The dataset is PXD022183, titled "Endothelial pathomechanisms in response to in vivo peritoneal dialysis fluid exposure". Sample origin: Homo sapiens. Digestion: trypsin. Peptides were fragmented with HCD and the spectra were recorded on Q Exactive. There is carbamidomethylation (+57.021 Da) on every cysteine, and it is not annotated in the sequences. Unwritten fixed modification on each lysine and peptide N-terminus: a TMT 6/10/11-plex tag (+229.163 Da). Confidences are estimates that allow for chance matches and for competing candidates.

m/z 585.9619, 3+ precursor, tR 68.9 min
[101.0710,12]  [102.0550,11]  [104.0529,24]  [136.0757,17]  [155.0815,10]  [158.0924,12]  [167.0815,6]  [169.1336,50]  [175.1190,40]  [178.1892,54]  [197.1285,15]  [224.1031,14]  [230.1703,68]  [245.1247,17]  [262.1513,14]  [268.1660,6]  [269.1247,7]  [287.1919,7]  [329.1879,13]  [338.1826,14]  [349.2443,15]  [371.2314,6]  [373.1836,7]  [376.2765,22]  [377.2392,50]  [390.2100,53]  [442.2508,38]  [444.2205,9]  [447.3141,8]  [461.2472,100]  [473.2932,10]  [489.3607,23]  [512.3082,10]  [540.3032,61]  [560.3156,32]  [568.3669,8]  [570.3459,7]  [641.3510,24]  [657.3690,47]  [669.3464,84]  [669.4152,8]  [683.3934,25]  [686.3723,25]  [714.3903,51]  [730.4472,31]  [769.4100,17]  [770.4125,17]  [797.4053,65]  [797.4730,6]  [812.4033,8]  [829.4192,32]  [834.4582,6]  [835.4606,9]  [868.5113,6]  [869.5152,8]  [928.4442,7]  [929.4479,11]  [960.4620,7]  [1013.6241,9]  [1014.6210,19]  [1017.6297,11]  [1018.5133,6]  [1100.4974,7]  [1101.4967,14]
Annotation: 101.0710 [imm(Q)]; 102.0550 [imm(E)]; 104.0529 [imm(M)]; 136.0757 [imm(Y)]; 155.0815 [internal GP]; 158.0924 [y1-NH3]; 169.1336 [internal PV-CO]; 175.1190 [y1]; 197.1285 [internal PV]; 230.1703 [intact tag]; 245.1247 [y2-NH3]; 262.1513 [y2]; 268.1660 [internal PVA]; 269.1247 [internal NGP]; 329.1879 [y7^2]; 349.2443 [a1]; 373.1836 [y4-NH3]; 377.2392 [b1]; 390.2100 [y4]; 444.2205 [y5-NH3]; 461.2472 [y5]; 512.3082 [a2]; 540.3032 [b2]; 560.3156 [y6]; 641.3510 [a3]; 657.3690 [y7]; 669.3464 [b3]; 714.3903 [y8]; 769.4100 [a4]; 770.4125 [a4 iso1]; 797.4053 [b4]; 928.4442 [b5]
Proposed peptide: FYEQMNGPVAGASR - 99%
Modified residues: only the fixed ones | Monoisotopic mass: 1754.8613 Da | Precursor error: +1.5 ppm | Cleavages seen: 12 of 13 | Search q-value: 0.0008 | Source protein: Elongation factor 1-delta (EEF1D, P29692) | Position in protein: 25-38 | Residues the ladder does not order: G11-A12